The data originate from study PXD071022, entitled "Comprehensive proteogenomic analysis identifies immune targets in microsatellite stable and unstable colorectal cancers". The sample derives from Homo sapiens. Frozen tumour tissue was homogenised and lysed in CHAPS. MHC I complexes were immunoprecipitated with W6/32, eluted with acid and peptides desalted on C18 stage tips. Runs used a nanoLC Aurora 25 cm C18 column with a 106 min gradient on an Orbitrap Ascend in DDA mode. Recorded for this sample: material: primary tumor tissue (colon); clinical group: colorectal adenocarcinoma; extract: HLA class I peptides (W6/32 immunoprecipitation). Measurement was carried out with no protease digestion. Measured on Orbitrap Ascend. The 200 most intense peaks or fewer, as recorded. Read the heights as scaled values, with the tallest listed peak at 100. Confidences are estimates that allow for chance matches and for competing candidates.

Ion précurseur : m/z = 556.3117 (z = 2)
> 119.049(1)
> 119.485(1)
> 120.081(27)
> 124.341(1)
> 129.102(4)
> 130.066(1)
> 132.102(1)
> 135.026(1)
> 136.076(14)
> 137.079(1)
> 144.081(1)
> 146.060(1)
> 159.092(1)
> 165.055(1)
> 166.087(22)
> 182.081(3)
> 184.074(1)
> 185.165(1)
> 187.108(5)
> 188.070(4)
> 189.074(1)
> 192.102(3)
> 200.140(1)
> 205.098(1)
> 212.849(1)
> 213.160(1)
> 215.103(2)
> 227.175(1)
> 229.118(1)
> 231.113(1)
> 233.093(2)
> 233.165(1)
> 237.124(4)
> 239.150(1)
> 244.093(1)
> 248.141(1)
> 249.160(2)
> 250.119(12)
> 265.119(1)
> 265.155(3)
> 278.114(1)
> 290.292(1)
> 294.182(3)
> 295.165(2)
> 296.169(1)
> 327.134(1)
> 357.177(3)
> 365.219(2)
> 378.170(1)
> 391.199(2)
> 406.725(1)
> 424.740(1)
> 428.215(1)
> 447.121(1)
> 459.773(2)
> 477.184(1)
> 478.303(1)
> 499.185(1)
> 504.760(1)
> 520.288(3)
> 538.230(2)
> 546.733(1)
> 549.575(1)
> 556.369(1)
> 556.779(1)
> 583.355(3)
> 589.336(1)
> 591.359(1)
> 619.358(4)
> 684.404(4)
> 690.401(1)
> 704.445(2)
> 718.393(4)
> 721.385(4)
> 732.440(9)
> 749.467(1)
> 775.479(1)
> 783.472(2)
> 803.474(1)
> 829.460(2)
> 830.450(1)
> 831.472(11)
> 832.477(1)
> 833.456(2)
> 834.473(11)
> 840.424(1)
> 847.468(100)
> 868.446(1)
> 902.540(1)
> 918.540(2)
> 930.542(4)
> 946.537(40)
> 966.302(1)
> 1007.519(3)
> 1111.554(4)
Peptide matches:
1) YTVRVIDVF	99%
Modifications: none; Chemical formula: C53H82N12O14; Error: +1.3 ppm; Cleavages seen: 6 of 8; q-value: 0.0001; Protein match: 26S proteasome non-ATPase regulatory subunit 14 (PSMD14, O00487); Organism: Homo sapiens; Observed mass: 1110.609 Da; Stretches of unproven order: Y1-T2, V3-R4
Identified fragments:
| m/z | ion |
|---|---|
| 120.081 | imm(F) |
| 136.076 | imm(Y) |
| 137.079 | imm(Y) iso1 |
| 166.087 | y1 |
| 185.165 | VI-CO internal |
| 187.108 | DV-CO internal |
| 213.160 | VI internal |
| 215.103 | DV internal |
| 229.118 | ID internal |
| 237.124 | a2 |
| 265.119 | b2 |
| 265.155 | y2 |
| 520.288 | b4 |
| 591.359 | a5 |
| 619.358 | b5 |
| 704.445 | a6 |
| 732.440 | b6 |
| 829.460 | b7-H2O |
| 847.468 | b7 |
| 918.540 | a8 |
| 930.542 | y8-H2O |
| 946.537 | b8 |